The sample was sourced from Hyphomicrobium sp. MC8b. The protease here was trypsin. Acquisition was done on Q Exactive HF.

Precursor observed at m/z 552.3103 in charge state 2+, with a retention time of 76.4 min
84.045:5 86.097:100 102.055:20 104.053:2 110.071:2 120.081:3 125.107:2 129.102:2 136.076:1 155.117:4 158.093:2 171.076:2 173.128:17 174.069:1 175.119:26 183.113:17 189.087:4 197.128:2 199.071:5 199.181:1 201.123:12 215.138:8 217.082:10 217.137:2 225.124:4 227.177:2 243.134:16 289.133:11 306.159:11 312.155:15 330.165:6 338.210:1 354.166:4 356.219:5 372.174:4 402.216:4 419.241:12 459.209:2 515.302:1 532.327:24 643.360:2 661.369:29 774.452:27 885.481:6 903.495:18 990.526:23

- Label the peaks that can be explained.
  y1+ +R = 175.12 | y2+ +M = 306.16 | y3+ +L = 419.24 | y4+ +L = 532.33 | y5+ +E = 661.37 | y6+ +L = 774.45 | y7+ +E = 903.50 | y8+ +S = 990.53 | b2+ +LS = 201.12 | b3+ +E = 330.17 | y1-NH3+ = 158.09 | y2-NH3+ = 289.13 | y3-NH3+ = 402.22 | y4-NH3+ = 515.30 | y5-H2O+ = 643.36 | y7-H2O+ = 885.48 | b2-H2O+ = 183.11 | b3-H2O+ = 312.16 | a2+ = 173.13 | internal SE-CO = 189.09 | internal SE-H2O = 199.07 | internal LL-CO = 199.18 | internal EL-CO = 215.14 | internal SE = 217.08 | internal EL-H2O = 225.12 | internal LL = 227.18 | internal EL = 243.13 | internal ELE-H2O = 354.17 | internal LEL = 356.22 | internal ELE = 372.17 | internal SELE = 459.21 | immonium E-H2O = 84.05 | immonium L/I = 86.10 | immonium E = 102.06 | immonium M = 104.05

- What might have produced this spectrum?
  1. LSELELLMR - 99%

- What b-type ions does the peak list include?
  b2 and b3.

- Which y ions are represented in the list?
  y1, y2, y3, y4, y5, y6, y7 and y8.